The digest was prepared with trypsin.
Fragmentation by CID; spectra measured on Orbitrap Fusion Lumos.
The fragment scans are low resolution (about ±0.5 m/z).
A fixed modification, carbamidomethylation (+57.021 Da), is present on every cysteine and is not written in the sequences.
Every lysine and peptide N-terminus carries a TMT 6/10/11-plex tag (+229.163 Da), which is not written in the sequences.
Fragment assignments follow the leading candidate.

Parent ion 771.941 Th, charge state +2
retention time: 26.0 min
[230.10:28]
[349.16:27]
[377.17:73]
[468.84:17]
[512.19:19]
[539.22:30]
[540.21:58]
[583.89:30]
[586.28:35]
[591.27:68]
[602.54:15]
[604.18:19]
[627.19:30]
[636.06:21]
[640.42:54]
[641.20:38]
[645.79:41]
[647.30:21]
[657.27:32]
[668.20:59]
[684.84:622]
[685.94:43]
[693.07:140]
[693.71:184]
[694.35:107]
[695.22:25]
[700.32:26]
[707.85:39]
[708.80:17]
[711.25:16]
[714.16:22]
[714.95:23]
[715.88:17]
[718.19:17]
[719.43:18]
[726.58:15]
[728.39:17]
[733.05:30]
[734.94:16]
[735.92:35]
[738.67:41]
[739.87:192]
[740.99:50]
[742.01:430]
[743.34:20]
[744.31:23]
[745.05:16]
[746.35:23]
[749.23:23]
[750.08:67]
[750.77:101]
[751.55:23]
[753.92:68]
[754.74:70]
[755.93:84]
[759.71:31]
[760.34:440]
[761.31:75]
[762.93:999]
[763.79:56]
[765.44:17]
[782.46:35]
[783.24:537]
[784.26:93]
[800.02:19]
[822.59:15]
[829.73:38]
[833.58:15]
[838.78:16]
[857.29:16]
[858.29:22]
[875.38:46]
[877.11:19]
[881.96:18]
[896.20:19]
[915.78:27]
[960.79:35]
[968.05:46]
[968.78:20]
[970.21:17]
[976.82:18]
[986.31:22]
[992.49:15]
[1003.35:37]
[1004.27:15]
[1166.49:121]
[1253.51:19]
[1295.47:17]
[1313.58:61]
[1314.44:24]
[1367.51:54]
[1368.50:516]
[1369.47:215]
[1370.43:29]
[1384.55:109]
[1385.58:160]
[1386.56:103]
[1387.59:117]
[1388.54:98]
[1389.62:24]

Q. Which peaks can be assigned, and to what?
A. 349.16 [a1+], 377.17 [b1+], 540.21 [b2+], 583.89 [y7++], 647.30 [y3+], 668.20 [b3+], 684.84 [b7++], 760.34 [y4+], 761.31 [y4+ 13C], 762.93 [parent-H2O++], 783.24 [b4+], 784.26 [b4+ 13C], 858.29 [y5-NH3+], 875.38 [y5+], 1166.49 [y7+], 1368.50 [b7+], 1369.47 [b7+ 13C]

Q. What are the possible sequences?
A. FYQDLKDR
Probability correct: 99%